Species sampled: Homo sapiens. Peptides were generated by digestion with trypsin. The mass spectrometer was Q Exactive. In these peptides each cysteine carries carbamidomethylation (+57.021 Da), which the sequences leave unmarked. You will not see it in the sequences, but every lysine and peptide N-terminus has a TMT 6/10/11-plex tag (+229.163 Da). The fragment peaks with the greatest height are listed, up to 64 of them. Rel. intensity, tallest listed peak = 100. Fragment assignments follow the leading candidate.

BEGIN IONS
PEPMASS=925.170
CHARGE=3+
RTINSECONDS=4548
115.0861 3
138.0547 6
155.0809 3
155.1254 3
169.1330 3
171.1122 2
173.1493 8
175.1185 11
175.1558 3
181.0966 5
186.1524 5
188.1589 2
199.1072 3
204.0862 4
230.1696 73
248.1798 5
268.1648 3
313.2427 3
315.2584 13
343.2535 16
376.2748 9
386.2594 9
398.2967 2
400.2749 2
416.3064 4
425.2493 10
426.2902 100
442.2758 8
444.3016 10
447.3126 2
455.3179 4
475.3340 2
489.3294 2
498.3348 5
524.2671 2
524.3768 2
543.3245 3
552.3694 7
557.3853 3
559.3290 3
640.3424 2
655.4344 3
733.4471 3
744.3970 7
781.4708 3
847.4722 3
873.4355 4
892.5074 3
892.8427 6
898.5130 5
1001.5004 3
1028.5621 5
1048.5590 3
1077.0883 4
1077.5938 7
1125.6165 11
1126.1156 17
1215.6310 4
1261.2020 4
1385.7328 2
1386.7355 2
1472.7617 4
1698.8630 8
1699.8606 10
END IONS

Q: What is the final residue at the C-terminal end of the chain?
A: R = arginine.

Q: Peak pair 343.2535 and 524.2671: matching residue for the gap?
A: Observed difference: 181.0136. Matching residue: threonine (T) with phosphorylation. Residue mass: 181.0140.

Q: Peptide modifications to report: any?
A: Yes - phosphorylation on T2.

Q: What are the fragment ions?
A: 426.2902 b2-98, 230.1696 whole tag, 1126.1156 y19(2+) iso1, 343.2535 b1, 315.2584 a1, 1125.6165 y19(2+), 175.1185 y1, 425.2493 y4-17, 1699.8606 y16 iso1, 1698.8630 y16, 442.2758 y4, 552.3694 PPK internal, 1077.5938 y18(2+) iso1, 744.3970 y7, 892.8427 precursor-98(3+) iso1, 1028.5621 y17(2+), 181.0966 TP-18 internal, 1472.7617 y14, 455.3179 PK internal, 873.4355 y8, 1215.6310 y11, 1077.0883 y18(2+), 155.0809 PG internal, 268.1648 PGL internal, 781.4708 b11-98(2+), 1001.5004 y9, 543.3245 y5, 199.1072 TP internal, 892.5074 precursor-98(3+), 1386.7355 y13 iso1, 171.1122 GL internal, 1385.7328 y13, 524.2671 b2, 640.3424 y6-17, 489.3294 b5-98(2+)

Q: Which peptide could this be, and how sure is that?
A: LT(ph)PPKPESGLTLQESNTPGLR
Certainty: almost certain, 99%
Lower-ranked matches: n/a

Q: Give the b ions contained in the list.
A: b1 and b2.